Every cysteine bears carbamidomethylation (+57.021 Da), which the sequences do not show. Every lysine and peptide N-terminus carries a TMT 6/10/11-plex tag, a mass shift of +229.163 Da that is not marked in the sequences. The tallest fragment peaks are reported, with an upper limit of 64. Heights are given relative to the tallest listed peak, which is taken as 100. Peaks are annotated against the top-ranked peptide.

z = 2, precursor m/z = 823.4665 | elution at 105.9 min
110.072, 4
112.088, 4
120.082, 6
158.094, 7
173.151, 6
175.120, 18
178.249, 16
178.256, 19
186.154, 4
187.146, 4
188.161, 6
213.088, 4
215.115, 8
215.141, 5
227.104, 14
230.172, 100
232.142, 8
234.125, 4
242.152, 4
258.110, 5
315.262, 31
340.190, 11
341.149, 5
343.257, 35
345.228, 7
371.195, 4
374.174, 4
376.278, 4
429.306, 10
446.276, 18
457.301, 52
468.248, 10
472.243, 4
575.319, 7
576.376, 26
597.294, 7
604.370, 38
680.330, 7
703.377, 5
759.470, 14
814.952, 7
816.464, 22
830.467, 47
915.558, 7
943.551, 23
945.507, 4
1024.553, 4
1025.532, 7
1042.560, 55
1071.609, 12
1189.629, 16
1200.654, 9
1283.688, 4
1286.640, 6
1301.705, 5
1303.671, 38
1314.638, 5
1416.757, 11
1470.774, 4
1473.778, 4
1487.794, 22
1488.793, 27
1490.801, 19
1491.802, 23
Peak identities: 175.120 y1 +R; 232.142 y2 +G; 345.228 y3 +L; 446.276 y4 +T; 575.319 y5 +E; 703.377 y6 +Q; 816.464 y7 +L; 945.507 y8 +E; 1042.560 y9 +P; 1189.629 y10 +F; 1303.671 y11 +N; 343.257 b1 +L; 457.301 b2 +N; 604.370 b3 +F; 830.467 b5 +PE; 943.551 b6 +L; 1071.609 b7 +Q; 1200.654 b8 +E; 1301.705 b9 +T; 158.094 y1-NH3; 215.115 y2-NH3; 1024.553 y9-H2O; 1025.532 y9-NH3; 1286.640 y11-NH3; 1283.688 b9-H2O; 315.262 a1; 429.306 a2; 576.376 a3; 915.558 a6; 814.952 precursor-NH3++; 187.146 int(TL-CO); 215.141 int(TL); 227.104 int(PE); 242.152 int(LQ); 258.110 int(QE); 340.190 int(PEL); 371.195 int(ELQ); 374.174 int(FPE); 468.248 int(PELQ); 472.243 int(LQET); 597.294 int(PELQE); 112.088 imm R-NH3; 120.082 imm F; 230.172 cleaved tag
Top hit: LNFPELQETLGR
Assignment confidence: 99%
Alternative assignments: none close
Molecular formula: C71[13C]4H121N18[15N]O22 | Precursor mass error: +8.9 ppm | Cleavages seen: 11 of 11 | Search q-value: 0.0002 | Source protein: AAA ATPase (Dhaf_0558, B8FUX9) | Position in protein: 246-257 | Organism: Desulfitobacterium hafniense | Measured neutral mass: 1644.918 Da | Stretches of unproven order: none

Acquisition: Origin (species): Desulfitobacterium hafniense DCB-2. Peptides were generated by digestion with trypsin. The peptide ions were fragmented by HCD; the mass spectrometer was Orbitrap Fusion Lumos.